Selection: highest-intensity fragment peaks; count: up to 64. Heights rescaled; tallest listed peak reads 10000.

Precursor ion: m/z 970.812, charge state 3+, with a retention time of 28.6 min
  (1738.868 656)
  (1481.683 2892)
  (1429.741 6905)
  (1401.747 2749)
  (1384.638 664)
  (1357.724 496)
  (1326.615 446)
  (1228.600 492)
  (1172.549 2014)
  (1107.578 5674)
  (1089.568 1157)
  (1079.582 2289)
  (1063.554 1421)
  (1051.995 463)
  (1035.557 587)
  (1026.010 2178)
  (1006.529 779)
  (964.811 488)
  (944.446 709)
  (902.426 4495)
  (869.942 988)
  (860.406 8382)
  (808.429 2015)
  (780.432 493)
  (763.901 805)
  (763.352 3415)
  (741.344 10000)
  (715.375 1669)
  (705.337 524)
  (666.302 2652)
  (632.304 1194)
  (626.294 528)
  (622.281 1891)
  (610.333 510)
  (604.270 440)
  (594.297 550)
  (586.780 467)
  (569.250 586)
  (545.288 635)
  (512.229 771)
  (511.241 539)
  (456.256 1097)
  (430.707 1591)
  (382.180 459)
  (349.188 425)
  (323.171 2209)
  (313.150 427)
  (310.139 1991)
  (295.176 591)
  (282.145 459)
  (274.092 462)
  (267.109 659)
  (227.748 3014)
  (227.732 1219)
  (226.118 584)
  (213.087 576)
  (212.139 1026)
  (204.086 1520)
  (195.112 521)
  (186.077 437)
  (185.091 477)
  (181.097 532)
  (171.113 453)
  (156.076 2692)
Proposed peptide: RPTTPGPTPTTPPQPPDPSQPPPGPMQH - 0.99
Modified residues: none | Monoisotopic mass: 2909.4130 Da | Share of listed intensity explained: 84% | Residues whose order the peaks leave open: R1-T4, P5-G6, P7-T8, P9-T10, P12-Q14, P16-D17, P18-Q20, P25-Q27
Explained peaks: 741.344: y14 2+, 860.406: y8, 1429.741: b14, 1107.578: b11, 902.426: y17 2+, 763.352: y7, 1481.683: y14, 1401.747: a14, 156.076: y1, 666.302: y6, 1079.582: a11, 323.171: internal PPQ, 1026.010: b20 2+, 808.429: b8, 1172.549: y11, 310.139: internal PPD, 622.281: internal PPDPSQ, 715.375: b14 2+, 430.707: y8 2+, 632.304: internal PPQPPD, 1089.568: b11-H2O, 456.256: b4, 869.942: b17 2+, 763.901: b15 2+, 1006.529: b10, 512.229: y4, 944.446: y18-NH3 2+, 1384.638: y13, 267.109: y2-NH3, 1738.868: b17, 545.288: b11-H2O 2+, 569.250: y5, 226.118: internal PQ, 213.087: internal PD, 195.112: internal PP, 610.333: b6, 780.432: a8, 964.811: precursor-H2O 3+, 185.091: internal PS, 586.780: y11 2+, 1051.995: y20 2+, 382.180: y7 2+, 313.150: internal PSQ, 349.188: internal PPPG

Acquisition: Digestion protease: trypsin. How were the ions fragmented? By HCD.